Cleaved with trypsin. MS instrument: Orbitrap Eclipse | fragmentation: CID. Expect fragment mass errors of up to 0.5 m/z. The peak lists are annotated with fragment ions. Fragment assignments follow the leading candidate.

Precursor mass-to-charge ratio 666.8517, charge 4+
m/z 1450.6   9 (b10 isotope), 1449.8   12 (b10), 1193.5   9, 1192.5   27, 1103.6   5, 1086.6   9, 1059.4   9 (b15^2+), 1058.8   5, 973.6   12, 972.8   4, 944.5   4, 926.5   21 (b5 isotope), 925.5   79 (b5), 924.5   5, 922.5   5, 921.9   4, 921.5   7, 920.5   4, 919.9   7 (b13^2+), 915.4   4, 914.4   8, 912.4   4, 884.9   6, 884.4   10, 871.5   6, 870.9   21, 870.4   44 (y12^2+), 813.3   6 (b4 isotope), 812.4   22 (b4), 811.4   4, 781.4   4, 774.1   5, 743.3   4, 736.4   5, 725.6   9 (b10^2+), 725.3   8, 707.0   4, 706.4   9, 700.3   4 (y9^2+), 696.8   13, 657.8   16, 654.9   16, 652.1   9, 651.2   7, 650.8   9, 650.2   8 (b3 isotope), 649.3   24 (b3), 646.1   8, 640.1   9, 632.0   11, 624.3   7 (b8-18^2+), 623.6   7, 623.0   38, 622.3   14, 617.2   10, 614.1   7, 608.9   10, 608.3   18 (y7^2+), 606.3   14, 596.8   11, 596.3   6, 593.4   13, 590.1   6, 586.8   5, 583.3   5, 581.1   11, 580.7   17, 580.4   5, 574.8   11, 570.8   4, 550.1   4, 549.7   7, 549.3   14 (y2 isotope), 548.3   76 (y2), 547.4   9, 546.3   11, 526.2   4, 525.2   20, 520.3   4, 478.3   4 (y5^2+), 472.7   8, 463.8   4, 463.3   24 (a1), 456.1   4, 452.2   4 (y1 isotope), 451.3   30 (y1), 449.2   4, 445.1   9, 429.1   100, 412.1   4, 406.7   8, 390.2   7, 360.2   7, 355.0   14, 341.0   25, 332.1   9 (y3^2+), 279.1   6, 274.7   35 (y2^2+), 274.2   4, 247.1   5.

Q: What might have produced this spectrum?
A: (tmtpro)-WTGYIPQDALPYEYDPK(tmtpro) [0.99]

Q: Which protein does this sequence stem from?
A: Penicillin amidase (KY5_3385c, A0A291QA90), residues 552 to 568.

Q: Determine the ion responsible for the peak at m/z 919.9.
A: The peak at m/z 919.9 is the ion b13^2+, which here means the first 13 residues (WTGYIPQDALPYE), charge 2+.